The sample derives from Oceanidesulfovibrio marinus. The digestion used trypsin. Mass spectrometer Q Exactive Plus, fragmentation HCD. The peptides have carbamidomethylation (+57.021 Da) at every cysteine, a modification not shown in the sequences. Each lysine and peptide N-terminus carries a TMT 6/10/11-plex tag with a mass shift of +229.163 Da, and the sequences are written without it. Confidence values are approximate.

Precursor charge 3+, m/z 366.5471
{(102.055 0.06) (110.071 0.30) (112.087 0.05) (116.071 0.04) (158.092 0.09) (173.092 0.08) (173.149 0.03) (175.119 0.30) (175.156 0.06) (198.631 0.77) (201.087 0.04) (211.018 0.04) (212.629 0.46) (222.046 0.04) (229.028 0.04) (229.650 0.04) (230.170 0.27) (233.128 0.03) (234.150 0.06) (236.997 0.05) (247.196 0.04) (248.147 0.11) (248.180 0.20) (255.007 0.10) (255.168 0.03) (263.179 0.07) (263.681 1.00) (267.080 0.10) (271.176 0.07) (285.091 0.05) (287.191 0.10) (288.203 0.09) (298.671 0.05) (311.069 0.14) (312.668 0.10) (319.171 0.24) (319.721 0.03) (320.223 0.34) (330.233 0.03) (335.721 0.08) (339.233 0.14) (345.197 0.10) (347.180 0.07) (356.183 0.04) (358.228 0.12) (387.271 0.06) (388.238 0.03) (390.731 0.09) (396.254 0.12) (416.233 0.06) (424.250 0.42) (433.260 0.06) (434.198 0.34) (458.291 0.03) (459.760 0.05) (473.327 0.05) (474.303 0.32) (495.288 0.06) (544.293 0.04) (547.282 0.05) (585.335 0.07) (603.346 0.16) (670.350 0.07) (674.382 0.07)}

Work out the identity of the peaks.
y1: 175.119
y2: 288.203
y3: 387.271
y4: 474.303
y5: 603.346
y6: 674.382
b1: 287.191
b2: 424.250
b2++: 212.629
b3: 495.288
b3++: 248.147
b4++: 312.668
b5++: 356.183
y1-NH3: 158.092
y2-NH3: 271.176
y5-H2O: 585.335
b5-H2O++: 347.180
a2: 396.254
imm. E: 102.055
imm. H: 110.071
imm. R-NH3: 112.087
whole tag: 230.170

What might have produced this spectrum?
1. GHAESVLR: high, 99%

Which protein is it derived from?
Serine--tRNA ligase (serS, A0A6P1ZL60), residues 304 to 311.

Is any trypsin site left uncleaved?
None were missed.